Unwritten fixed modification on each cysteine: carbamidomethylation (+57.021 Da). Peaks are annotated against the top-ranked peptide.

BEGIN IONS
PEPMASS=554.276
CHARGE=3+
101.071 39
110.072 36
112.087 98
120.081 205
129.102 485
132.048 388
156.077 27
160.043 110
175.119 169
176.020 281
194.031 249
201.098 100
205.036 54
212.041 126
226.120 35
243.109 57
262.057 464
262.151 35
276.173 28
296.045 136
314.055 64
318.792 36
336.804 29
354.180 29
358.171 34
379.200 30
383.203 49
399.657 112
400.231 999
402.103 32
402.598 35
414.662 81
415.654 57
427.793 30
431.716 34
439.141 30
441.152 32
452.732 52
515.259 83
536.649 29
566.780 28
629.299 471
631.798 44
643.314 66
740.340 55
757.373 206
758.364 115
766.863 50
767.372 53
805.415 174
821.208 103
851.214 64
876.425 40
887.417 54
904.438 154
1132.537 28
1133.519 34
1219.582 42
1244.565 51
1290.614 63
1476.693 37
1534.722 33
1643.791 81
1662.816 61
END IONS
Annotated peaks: 175.119 [y1 +R] | 400.231 [y3 +PQ] | 515.259 [y4 +D] | 629.299 [y5 +N] | 379.200 [y6^2 +K] | 452.732 [y7^2 +F] | 1132.537 [y10 +GGN] | 566.780 [y10^2] | 1219.582 [y11 +S] | 1290.614 [y12 +A] | 766.863 [y15^2 +GGQ] | 643.314 [b8] | 904.438 [b10 +NF] | 383.203 [y3-17] | 758.364 [y15-17^2] | 226.120 [b3-17] | 354.180 [b4-17] | 740.340 [b9-17] | 1244.565 [b13-17] | 243.109 [internal GGQ] | 276.173 [internal FK] | 358.171 [internal KND] | 101.071 [immonium Q] | 112.087 [immonium R-17] | 120.081 [immonium F]
Top candidate: KGGQASGGNFKNDPQR
Posterior probability: 0.99
Mods: none
Elemental formula: C68H109N25O24
Theoretical neutral mass: 1659.8077 Da
Explained intensity: 43%
Backbone bonds with an ion: 11 of 15
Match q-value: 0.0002
Observed mass: 1659.806 Da
Residues the ladder does not order: G2-Q4, P14-Q15

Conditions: Cleavage enzyme: trypsin. The software merged each recognised isotope cluster into one peak at charge 1.